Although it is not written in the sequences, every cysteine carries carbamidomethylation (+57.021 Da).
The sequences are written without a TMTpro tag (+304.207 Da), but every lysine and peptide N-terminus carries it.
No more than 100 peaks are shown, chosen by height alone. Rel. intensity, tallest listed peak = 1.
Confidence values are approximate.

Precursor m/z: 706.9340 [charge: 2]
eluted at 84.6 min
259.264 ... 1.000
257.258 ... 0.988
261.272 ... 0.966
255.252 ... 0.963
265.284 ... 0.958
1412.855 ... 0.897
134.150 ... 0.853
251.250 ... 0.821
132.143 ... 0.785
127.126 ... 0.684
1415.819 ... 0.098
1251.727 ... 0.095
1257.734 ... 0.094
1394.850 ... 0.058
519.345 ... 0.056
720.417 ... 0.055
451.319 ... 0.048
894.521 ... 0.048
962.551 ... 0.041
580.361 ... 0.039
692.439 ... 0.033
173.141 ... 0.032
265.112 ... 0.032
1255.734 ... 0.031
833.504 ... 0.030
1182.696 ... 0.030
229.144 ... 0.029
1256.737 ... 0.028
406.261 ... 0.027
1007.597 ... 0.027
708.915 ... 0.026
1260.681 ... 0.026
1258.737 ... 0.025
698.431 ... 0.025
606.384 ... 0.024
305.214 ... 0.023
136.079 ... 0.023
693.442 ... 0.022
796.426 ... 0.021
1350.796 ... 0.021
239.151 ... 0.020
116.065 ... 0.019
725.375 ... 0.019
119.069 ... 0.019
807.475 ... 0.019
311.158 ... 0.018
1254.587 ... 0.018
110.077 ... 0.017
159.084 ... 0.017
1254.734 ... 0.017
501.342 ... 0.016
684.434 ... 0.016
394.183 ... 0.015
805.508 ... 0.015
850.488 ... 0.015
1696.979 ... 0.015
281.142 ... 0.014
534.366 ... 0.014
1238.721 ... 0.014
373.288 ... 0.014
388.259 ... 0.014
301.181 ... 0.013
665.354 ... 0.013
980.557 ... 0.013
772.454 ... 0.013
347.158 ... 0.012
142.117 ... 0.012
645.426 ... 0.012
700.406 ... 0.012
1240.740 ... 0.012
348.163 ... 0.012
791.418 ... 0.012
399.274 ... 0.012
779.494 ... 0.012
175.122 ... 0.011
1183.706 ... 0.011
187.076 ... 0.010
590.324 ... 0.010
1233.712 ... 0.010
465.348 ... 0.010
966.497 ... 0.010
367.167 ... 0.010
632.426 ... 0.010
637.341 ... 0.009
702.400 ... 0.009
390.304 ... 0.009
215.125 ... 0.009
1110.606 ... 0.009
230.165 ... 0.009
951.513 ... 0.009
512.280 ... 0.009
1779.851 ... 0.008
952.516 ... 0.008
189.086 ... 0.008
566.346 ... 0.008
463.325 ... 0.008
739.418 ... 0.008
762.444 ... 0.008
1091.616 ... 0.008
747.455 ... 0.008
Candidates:
#1 TLSNLEK	90%
Calculated monoisotopic mass: 1411.8532 Da
Matched intensity: 34%
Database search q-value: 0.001
Observed mass: 1411.853 Da
Residues whose order the peaks leave open: none
Interpreted peaks: 127.126 [tag reporter], 132.143 [tag reporter], 134.150 [tag reporter], 305.214 [intact tag], 406.261 [b1+], 451.319 [y1+], 519.345 [b2+], 580.361 [y2+], 606.384 [b3+], 720.417 [b4+], 805.508 [a5+], 833.504 [b5+], 894.521 [y5+], 962.551 [b6+], 1007.597 [y6+], 1412.855 [prec+]

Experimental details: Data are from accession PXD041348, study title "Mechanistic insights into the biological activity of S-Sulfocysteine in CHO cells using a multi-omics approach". The sample under study is from Cricetulus griseus. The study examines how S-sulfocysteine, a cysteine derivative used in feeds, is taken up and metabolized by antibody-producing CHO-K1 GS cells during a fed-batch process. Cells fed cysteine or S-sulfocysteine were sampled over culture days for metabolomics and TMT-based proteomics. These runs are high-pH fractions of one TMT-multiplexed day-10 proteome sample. Proteolytic enzyme: trypsin. Source instrument: timsTOF Pro.